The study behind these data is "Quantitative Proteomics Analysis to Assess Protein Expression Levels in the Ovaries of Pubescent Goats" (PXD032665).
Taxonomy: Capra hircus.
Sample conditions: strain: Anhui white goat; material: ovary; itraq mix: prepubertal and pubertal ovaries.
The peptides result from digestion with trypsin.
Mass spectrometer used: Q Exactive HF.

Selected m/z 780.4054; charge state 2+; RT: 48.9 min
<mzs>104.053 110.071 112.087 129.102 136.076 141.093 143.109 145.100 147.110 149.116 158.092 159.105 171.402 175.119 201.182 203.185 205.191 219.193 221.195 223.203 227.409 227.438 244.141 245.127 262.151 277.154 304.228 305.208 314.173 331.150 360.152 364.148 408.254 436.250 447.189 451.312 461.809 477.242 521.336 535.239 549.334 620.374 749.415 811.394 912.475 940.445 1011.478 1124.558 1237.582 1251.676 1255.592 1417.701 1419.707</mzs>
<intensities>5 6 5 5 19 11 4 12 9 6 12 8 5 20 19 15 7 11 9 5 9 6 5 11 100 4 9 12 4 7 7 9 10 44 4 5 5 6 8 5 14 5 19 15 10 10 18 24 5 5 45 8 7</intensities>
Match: (itraq8)-MLAEYLASDSR
Confidence: 99%
Runners-up: none
Bond coverage: 8 of 10; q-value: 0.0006
Annotated peaks: 175.119: y1; 262.151: y2; 535.239: y5; 811.394: y7; 940.445: y8; 1011.478: y9; 1124.558: y10; 436.250: b1; 549.334: b2; 620.374: b3; 749.415: b4; 912.475: b5; 158.092: y1-NH3; 244.141: y2-H2O; 245.127: y2-NH3; 360.152: y3-NH3; 447.189: y4-NH3; 408.254: a1; 521.336: a2; 277.154: internal YL; 314.173: internal LAE; 364.148: internal AEY; 104.053: immonium M; 112.087: immonium R-NH3; 136.076: immonium Y